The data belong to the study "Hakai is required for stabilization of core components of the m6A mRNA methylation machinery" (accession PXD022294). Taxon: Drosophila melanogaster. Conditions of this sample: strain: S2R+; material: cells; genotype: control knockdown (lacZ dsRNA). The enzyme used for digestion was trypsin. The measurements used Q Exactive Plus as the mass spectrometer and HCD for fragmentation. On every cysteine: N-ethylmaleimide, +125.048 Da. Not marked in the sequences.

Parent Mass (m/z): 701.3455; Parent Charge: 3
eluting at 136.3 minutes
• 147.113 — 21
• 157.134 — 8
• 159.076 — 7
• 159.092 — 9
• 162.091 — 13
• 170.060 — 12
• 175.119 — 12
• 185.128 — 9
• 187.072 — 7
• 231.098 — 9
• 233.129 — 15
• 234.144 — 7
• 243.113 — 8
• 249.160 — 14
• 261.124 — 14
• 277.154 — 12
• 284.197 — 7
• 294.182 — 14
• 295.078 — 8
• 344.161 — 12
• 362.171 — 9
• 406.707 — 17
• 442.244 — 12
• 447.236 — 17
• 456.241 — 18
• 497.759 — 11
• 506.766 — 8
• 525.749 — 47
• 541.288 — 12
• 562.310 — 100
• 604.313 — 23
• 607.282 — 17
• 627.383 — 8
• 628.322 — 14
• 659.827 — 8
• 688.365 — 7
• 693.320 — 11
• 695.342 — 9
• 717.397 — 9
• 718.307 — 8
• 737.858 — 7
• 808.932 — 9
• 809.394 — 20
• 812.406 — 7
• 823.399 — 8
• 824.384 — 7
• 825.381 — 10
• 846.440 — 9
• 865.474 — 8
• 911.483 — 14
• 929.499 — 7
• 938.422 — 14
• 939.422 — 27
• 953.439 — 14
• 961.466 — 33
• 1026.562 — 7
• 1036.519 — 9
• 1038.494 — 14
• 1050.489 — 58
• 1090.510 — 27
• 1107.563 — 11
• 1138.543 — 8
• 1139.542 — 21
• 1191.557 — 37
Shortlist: {"KFQHSPSVTEDEIFYFK": 0.99}
PTMs: none; Molecular formula: C99H140N22O29; Calculated mass: 2101.0157 Da; Explained intensity: 34%; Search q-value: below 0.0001
Annotation: 147.113: y1, 294.182: y2, 604.313: y4, 717.397: y5, 846.440: y6, 961.466: y7, 1090.510: y8, 1191.557: y9, 737.858: y12++, 541.288: b4, 628.322: b5, 812.406: b7, 406.707: b7++, 456.241: b8++, 506.766: b9++, 693.320: b12++, 823.399: b14++, 277.154: y2-NH3, 447.236: b8-H2O++, 497.759: b9-H2O++, 695.342: parent-H2O+++